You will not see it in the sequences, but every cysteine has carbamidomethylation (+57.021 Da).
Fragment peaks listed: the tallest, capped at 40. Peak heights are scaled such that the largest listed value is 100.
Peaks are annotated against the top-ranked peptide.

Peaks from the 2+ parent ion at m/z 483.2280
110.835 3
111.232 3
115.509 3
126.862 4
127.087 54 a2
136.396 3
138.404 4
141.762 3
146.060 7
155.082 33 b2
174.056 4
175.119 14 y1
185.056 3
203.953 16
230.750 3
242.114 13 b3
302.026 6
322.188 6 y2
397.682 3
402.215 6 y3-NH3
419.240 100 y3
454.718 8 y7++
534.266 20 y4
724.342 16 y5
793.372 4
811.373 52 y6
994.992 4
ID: GPSW(+3.99)DPFR
Confidence: high, 90%
Next best: none in contention
Modifications: oxidation to kynurenine on W4
Chemical formula: C44H60N12O13
Bond coverage: 7 of 7
Protein match: Heat shock protein beta-1 (HSPB1, P04792)
Organism: Homo sapiens
Observed mass: 964.441 Da
Order not shown by the fragments: none

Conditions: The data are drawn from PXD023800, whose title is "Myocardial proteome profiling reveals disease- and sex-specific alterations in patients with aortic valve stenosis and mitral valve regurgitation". Sample from Homo sapiens. Left ventricular myocardial biopsies from patients with aortic valve stenosis, mitral valve regurgitation and healthy donor hearts were profiled by label-free proteomics to find disease- and sex-specific protein changes. Individual samples were measured on an Orbitrap Fusion, and a pooled reference peptide mix from all groups was measured on a Q Exactive HF-X. Sample conditions: run type: pooled QC; method: Q Exactive HF-X, label-free data-dependent acquisition, unfractionated. Peptides were produced with trypsin as the protease. The peptide ions were fragmented by HCD.